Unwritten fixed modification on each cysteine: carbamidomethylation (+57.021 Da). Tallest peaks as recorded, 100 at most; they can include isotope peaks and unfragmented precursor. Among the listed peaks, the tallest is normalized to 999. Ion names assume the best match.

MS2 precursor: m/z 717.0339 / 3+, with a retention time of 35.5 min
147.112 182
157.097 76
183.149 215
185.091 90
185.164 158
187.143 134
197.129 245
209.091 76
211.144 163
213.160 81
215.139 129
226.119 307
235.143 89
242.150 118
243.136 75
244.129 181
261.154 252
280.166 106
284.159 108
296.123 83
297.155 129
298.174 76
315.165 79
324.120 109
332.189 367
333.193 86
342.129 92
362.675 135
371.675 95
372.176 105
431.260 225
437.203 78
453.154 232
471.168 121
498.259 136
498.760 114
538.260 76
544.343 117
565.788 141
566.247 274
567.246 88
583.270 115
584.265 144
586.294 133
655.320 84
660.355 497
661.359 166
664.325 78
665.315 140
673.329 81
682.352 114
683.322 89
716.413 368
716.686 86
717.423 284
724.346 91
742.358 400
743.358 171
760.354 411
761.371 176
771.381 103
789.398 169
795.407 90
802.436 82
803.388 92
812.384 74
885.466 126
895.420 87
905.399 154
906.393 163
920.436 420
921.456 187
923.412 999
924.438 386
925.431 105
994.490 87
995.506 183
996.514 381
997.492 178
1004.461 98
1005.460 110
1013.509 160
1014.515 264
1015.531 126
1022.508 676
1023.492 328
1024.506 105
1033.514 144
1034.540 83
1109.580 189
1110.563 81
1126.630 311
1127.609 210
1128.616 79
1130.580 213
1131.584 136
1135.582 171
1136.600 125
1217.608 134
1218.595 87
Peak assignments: b9 = 923.412; b10 = 1022.508; b8 = 760.354; b8-H2O = 742.358; y9-H2O = 996.514; y3 = 332.189; y9 = 1014.515; y2 = 261.154; y4 = 431.260; y10 = 1127.609; y10-H2O = 1109.580; y1 = 147.112; y2-NH3 = 244.129; y9-NH3 = 997.492; b8-H2O M+1 = 743.358; b11 = 1135.582; b9-NH3 = 906.393; VL-CO internal = 185.164; b9-H2O = 905.399; b13-H2O++ = 665.315; b6 = 586.294; EL-CO internal = 215.139; b3-NH3 = 297.155; y8-H2O = 885.466; y5 = 544.343; b10-NH3 = 1005.460; Q[Ammonia-loss]TE-H2O internal = 324.120; b8-NH3++ = 372.176; b10-H2O = 1004.461; b8-H2O++ = 371.675; Q[Ammonia-loss]TE internal = 342.129; b15++ = 803.388; a9 = 895.420; a10 = 994.490; y3 M+1 = 333.193; b7-H2O = 655.320; y7 = 802.436; b7 = 673.329; VL internal = 213.160; y10-NH3 = 1110.563; y10 M+1 = 1128.616; y3-NH3 = 315.165; SSYV internal = 437.203; EL internal = 243.136
Plausible peptides:
#1 KQGGSQSSYVLQ[Ammonia-loss]TEELVANK (confidence 0.75)

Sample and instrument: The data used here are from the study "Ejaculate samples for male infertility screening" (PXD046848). In terms of species, the sample is from Homo sapiens. Sample conditions: material: spermatozoa; clinical group: healthy normozoospermic fertile. Peptides were produced with trypsin as the protease. Instrument used: Q Exactive HF.